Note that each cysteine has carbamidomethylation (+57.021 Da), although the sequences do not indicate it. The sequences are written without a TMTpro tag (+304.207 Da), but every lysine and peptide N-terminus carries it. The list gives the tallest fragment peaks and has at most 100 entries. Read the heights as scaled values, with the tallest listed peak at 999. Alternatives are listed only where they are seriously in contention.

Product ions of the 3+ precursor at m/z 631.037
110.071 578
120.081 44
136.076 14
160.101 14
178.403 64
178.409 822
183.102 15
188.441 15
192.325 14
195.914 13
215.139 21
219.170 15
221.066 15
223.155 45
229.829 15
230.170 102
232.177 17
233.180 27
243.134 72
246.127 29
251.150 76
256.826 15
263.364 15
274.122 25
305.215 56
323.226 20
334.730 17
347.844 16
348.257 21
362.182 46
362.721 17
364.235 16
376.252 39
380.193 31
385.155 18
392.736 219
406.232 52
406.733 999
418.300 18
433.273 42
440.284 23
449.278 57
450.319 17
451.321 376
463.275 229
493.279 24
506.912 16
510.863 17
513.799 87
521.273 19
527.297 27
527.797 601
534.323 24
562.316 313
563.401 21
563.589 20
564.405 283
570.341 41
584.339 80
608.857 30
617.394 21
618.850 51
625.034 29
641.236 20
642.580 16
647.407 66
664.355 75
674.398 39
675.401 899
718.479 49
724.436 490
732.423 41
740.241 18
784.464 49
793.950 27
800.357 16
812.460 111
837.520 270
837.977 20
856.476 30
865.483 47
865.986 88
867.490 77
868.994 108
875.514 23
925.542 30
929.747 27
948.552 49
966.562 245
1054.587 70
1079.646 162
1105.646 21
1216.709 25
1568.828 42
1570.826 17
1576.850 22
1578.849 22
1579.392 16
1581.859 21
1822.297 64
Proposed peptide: AGELHLEICLK
Match probability: 0.99
Elemental formula: C72[13C]14H145N17[15N]4O23S
Monoisotopic mass: 1890.0894 Da
Explained intensity: 70%
Source protein: Elongation factor 2 (EEF2, P13639)
Position in protein: 549-559
Species: Homo sapiens
What each peak is: 110.071 -> Imm-H, 215.139 -> int(EL-CO), 223.155 -> int(LH-CO), 243.134 -> int(EL), 246.127 -> int(IC-CO), 251.150 -> int(LH), 274.122 -> int(IC), 305.215 -> intact tag, 348.257 -> a1, 362.182 -> int(ELH-H2O), 362.721 -> y3++, 364.235 -> int(LHL), 376.252 -> b1, 380.193 -> int(ELH), 406.733 -> b5++, 433.273 -> b2, 451.321 -> y1, 463.275 -> b6++, 493.279 -> int(ELHL), 527.797 -> b7++, 534.323 -> a3, 562.316 -> b3, 564.405 -> y2, 584.339 -> b8++, 608.857 -> y7++, 625.034 -> p-H2O+++, 647.407 -> a4, 664.355 -> b9++, 675.401 -> b4, 724.436 -> y3, 784.464 -> a5, 812.460 -> b5, 837.520 -> y4, 925.542 -> b6, 948.552 -> y5-H2O, 966.562 -> y5, 1054.587 -> b7, 1079.646 -> y6, 1216.709 -> y7

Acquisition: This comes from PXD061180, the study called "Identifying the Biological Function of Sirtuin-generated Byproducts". Sample from Homo sapiens. Experimental condition: strain: HCT116; material: cell lysate; extract: soluble fraction after 48-58 °C heat gradient; multiplexed treatments: water control, O-acetyl-ADP-ribose, ADP-ribose, nicotinamide, NAD, AMP (1 mM each). enzyme=trypsin. Instrument: Orbitrap Fusion Lumos (fragmentation by HCD).